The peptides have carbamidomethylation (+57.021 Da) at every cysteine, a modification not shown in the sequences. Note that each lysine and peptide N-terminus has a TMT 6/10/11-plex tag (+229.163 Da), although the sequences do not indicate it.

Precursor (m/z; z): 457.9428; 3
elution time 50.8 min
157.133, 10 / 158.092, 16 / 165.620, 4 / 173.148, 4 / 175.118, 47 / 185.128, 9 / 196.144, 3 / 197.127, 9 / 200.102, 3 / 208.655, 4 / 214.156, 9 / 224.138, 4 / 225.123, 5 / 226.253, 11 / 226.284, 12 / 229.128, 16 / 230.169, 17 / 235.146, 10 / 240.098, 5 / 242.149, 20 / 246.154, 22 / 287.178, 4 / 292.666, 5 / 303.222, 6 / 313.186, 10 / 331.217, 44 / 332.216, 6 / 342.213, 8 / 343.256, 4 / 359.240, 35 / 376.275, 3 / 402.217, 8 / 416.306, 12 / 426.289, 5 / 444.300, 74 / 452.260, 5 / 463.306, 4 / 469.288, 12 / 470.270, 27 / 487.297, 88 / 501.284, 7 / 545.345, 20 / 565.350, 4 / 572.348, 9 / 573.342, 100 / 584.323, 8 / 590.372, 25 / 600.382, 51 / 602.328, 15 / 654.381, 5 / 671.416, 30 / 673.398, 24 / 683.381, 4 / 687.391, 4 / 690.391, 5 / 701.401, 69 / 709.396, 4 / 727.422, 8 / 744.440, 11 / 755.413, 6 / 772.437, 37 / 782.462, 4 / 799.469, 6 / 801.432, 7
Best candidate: TLEQALQLAR
Confidence: secure, 99%
Other contenders: nothing close
Explained intensity: 78% | Backbone bonds with an ion: 9 of 9 | Protein: Dystonin (DST, Q03001) | Neutral mass: 1370.807 Da
Annotation: 157.13 internal AL-CO, 158.09 y1-NH3, 175.12 y1, 185.13 internal AL, 200.10 internal QA, 214.16 internal LQ-CO, 229.13 y2-NH3, 230.17 cleaved tag, 242.15 internal LQ, 246.15 y2, 303.22 a1, 313.19 internal QAL, 331.22 b1, 342.21 y3-NH3, 359.24 y3, 416.31 a2, 426.29 b2-H2O, 444.30 b2, 452.26 prec-NH3+++, 469.29 y4-H2O, 470.27 y4-NH3, 487.30 y4, 545.35 a3, 573.34 b3, 600.38 y5, 671.42 y6, 701.40 b4, 744.44 a5, 755.41 b5-NH3, 772.44 b5, 799.47 y7

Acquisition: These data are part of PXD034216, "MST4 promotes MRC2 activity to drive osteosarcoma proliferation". Derived from Homo sapiens. Cleavage enzyme: trypsin. Recorded with HCD fragmentation (instrument: Orbitrap Fusion).